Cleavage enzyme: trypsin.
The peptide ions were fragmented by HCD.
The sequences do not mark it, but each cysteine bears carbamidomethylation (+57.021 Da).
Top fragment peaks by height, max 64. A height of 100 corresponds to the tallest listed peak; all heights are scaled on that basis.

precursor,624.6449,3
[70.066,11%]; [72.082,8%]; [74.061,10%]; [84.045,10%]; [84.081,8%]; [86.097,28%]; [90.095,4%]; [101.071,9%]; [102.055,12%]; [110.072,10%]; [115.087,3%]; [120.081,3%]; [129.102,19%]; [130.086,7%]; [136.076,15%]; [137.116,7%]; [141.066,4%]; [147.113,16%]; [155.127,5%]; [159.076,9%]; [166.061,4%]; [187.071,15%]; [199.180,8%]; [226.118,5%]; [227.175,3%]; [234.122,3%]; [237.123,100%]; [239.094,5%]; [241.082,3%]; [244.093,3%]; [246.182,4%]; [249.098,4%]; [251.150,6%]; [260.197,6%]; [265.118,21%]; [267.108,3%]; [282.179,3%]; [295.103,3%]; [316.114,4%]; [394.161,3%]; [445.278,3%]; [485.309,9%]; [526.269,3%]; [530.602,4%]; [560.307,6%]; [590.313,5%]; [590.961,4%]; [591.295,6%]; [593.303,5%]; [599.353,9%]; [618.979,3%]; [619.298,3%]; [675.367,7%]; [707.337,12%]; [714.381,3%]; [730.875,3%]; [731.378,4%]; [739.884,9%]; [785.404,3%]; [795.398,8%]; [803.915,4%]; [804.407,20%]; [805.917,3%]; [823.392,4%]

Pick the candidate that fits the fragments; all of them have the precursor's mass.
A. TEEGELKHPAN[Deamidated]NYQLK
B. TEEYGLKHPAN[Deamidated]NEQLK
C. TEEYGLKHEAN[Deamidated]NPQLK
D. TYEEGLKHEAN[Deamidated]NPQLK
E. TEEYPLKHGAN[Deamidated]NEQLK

(D)
Counting the matched b and y ions gives 3 for A, 6 for B, 10 for C, 14 for D and 4 for E.

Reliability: highly likely, 95%
Ions assigned: 147.113 -> y1, 74.061 -> y1(2+), 260.197 -> y2, 485.309 -> y4, 599.353 -> y5, 714.381 -> y6, 785.404 -> y7, 526.269 -> y9(2+), 590.313 -> y10(2+), 675.367 -> y12(2+), 739.884 -> y13(2+), 804.407 -> y14(2+), 590.961 -> y15(3+), 265.118 -> b2, 394.161 -> b3, 129.102 -> y1-H2O, 130.086 -> y1-NH3, 730.875 -> y13-H2O(2+), 731.378 -> y13-NH3(2+), 795.398 -> y14-H2O(2+), 237.123 -> a2, 159.076 -> int(EG-CO), 187.071 -> int(EG), 226.118 -> int(PQ), 249.098 -> int(HE-H2O), 267.108 -> int(HE), 316.114 -> int(EEG), 70.066 -> P immonium, 84.045 -> E-H2O immonium, 84.081 -> K-NH3 immonium, 86.097 -> L/I immonium, 101.071 -> Q immonium, 102.055 -> E immonium, 110.072 -> H immonium, 136.076 -> Y immonium, 591.295 -> y15(3+) M+1